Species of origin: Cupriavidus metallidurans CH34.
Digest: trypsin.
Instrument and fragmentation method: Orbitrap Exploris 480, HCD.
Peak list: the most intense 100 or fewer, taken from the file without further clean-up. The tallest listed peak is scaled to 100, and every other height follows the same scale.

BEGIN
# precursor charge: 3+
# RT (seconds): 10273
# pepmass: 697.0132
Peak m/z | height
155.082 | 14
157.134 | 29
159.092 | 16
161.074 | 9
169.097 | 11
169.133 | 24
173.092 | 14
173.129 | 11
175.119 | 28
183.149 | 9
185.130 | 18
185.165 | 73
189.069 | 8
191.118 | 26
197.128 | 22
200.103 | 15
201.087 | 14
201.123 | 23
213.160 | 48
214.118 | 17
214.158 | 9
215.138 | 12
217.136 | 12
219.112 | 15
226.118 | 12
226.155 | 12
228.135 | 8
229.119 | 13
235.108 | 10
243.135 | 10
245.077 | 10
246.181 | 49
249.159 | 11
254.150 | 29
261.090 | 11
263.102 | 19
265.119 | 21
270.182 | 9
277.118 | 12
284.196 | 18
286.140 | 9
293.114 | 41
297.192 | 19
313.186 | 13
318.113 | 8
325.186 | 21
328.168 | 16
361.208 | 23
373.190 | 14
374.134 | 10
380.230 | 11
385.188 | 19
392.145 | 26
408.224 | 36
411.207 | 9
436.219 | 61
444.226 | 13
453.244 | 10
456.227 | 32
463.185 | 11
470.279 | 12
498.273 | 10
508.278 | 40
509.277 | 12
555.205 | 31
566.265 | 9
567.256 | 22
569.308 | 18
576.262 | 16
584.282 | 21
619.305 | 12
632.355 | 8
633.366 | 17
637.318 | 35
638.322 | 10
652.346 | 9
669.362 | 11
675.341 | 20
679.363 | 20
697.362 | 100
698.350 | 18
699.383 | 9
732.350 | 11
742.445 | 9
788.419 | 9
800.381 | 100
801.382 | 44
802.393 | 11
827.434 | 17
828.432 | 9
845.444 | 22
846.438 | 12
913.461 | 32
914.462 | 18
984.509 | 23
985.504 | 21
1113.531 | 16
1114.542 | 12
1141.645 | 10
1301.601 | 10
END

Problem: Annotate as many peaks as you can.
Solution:
* 246.181 = y2
* 361.208 = y3
* 508.278 = y4
* 637.318 = y5
* 800.381 = y6
* 913.461 = y7
* 984.509 = y8
* 1113.531 = y9
* 1301.601 = y11
* 213.160 = b2
* 284.196 = b3
* 675.341 = b6
* 788.419 = b7
* 845.444 = b8
* 619.305 = y5-18
* 827.434 = b8-18
* 185.165 = a2
* 286.140 = internal-DLG
* 318.113 = internal-GME
* 374.134 = internal-FED-18
* 392.145 = internal-FED
* 463.185 = internal-AFED
* 555.205 = internal-YEFD
* 509.277 = y4+i
* 638.322 = y5+i
* 801.382 = y6+i
* 828.432 = b8-18+i
* 914.462 = y7+i
* 985.504 = y8+i
* 1114.542 = y9+i

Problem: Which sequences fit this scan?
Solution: VLAFEDLGMEAIYEFDVK - 99%

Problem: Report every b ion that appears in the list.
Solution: b2, b3, b6, b7 and b8.

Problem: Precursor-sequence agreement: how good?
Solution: Theoretical m/z 697.0115; mass error +2.5 ppm.

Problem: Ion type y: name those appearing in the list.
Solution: y2, y3, y4, y5, y6, y7, y8, y9 and y11.

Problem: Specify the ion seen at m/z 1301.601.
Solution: The peak at m/z 1301.601 is the ion y11, which here means the last 11 residues (GMEAIYEFDVK), charge 1+.